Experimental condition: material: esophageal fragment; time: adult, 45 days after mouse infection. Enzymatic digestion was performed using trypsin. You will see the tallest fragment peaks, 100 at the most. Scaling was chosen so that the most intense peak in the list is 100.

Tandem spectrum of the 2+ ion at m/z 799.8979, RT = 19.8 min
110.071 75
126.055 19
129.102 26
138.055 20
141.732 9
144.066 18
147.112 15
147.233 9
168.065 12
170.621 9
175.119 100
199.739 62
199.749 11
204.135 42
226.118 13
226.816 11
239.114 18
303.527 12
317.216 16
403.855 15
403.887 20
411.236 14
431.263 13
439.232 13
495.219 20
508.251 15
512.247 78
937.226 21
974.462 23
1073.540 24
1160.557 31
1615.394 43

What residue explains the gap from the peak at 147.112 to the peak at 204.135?
Difference 57.023, in line with glycine (G) (residue mass 57.021).

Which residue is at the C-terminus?
K (lysine).

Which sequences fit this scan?
ISTHSVNNNNSNIGK
Certainty: 99%
Also possible: -

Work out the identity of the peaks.
147.112: y1, 204.135: y2, 317.216: y3, 431.263: y4, 974.462: y9, 1073.540: y10, 1160.557: y11, 439.232: b4, 129.102: y1-H2O, 508.251: b5-H2O, 411.236: a4, 110.071: Imm-H

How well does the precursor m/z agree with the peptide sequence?
Since the calculated m/z is 799.8977, the error works out to +0.3 ppm.

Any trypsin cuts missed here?
Missed sites: 0.

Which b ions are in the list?
b4.